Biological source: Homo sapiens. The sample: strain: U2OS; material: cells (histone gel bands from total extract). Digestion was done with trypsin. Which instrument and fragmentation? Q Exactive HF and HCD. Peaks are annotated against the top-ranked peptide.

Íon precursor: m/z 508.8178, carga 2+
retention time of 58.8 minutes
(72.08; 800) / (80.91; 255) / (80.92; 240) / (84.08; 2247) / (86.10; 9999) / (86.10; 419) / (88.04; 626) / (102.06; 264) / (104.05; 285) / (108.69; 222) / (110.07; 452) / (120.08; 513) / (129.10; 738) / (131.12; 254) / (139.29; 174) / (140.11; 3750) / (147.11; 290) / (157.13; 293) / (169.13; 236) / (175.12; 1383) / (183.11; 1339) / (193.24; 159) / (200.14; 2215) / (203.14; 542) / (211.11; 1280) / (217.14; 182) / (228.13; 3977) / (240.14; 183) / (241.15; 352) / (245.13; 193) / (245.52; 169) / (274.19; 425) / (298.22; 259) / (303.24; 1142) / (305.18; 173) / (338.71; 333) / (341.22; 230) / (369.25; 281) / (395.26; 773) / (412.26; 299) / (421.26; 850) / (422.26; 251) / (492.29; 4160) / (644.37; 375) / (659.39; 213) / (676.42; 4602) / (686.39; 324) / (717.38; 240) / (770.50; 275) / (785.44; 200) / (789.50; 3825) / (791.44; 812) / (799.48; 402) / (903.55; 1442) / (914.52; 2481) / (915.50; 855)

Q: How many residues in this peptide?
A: Peptide length = 8 residues.

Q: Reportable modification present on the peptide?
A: Yes. Present: propionylation on K4.

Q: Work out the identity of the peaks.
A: 175.12 [y1], 274.19 [y2], 421.26 [y3], 492.29 [y4], 676.42 [y5], 338.71 [y5 2+], 789.50 [y6], 395.26 [y6 2+], 903.55 [y7], 228.13 [b2], 341.22 [b3], 659.39 [y5-NH3], 211.11 [b2-NH3], 200.14 [a2], 298.22 [int(IK(prop))], 369.25 [int(IK(prop)A)], 412.26 [int(NIK(prop))], 72.08 [imm V], 86.10 [imm L/I], 120.08 [imm F]

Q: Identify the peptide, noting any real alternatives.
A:
* LNIK(prop)AFVR, probability 90%

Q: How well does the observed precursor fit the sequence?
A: +3.1 ppm, based on a calculated m/z of 508.8162.

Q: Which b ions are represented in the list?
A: b2 and b3.